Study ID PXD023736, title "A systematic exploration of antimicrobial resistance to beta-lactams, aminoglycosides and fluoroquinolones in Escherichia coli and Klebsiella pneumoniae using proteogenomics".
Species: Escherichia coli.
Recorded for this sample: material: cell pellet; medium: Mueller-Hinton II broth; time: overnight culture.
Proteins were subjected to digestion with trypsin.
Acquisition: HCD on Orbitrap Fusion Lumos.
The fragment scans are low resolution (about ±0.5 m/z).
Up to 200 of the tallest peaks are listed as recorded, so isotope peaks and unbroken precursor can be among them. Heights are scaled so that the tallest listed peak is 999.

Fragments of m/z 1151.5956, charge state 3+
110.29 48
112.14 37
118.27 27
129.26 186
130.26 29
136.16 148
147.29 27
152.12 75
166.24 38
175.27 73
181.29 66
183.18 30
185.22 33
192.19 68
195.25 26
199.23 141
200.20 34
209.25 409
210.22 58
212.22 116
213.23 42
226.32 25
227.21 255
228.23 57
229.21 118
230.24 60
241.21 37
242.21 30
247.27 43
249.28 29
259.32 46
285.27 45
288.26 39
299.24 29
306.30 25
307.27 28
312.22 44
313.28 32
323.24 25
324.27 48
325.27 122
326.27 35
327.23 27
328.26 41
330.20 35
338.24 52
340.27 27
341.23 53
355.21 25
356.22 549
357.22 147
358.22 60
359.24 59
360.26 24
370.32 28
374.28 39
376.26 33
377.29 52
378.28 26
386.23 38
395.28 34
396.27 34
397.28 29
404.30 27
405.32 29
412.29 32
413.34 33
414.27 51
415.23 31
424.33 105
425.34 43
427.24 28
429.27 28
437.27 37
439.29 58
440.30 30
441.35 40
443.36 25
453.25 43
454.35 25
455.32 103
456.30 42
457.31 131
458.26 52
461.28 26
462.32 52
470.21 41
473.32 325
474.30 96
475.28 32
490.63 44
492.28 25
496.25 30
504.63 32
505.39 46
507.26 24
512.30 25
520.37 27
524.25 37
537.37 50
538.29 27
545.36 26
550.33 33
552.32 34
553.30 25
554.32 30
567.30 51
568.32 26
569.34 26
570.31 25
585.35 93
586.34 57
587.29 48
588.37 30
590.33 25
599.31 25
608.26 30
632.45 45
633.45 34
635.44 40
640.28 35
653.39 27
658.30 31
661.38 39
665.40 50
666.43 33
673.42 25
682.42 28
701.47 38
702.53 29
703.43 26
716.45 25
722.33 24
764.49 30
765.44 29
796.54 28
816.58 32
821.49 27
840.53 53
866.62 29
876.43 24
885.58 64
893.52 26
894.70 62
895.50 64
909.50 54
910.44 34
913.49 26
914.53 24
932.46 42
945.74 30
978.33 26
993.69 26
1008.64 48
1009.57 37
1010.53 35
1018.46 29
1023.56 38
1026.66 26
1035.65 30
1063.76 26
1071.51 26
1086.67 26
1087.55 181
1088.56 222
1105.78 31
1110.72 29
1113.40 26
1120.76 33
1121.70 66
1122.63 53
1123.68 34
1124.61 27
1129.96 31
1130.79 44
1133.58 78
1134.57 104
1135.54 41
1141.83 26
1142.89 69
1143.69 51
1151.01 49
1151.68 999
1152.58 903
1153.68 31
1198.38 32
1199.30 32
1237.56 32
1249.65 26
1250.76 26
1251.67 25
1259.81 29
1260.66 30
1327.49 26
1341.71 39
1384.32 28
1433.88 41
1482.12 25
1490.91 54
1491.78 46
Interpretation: AHFTKPNIVIKPNANSRPTGDTTGYLANPEEV with an M+1 precursor
Chance of being right: 10%
Alternative assignments: AHFTKPNIVIKPN(+0.98)ANSRPTGDTTGYLANPEEV, probability 10%; AHFTKPNIVIKPNAN(+0.98)SRPTGDTTGYLANPEEV, probability 10%
Measured neutral mass: 3451.765 Da (M+1 peak)
Assigned peaks for the first candidate: 247.27 y2 +EV; 376.26 y3 +E; 473.32 y4 +P; 587.29 y5 +N; 658.30 y6 +A; 209.25 b2 +AH; 356.22 b3 +F; 457.31 b4 +T; 585.35 b5 +K; 682.42 b6 +P; 796.54 b7 +N; 909.50 b8 +I; 1008.64 b9 +V; 1121.70 b10 +I; 840.53 b24+++; 338.24 b3-H2O; 439.29 b4-H2O; 567.30 b5-H2O; 665.40 b6-NH3; 328.26 a3; 229.21 y2-H2O or b4++; 455.32 y4-H2O or b8++; 110.29 imm. H; 136.16 imm. Y; 357.22 b3 isotope; 458.26 b4 isotope; 474.30 y4 isotope; 910.44 b8 isotope; 1009.57 b9 isotope; 1122.63 b10 isotope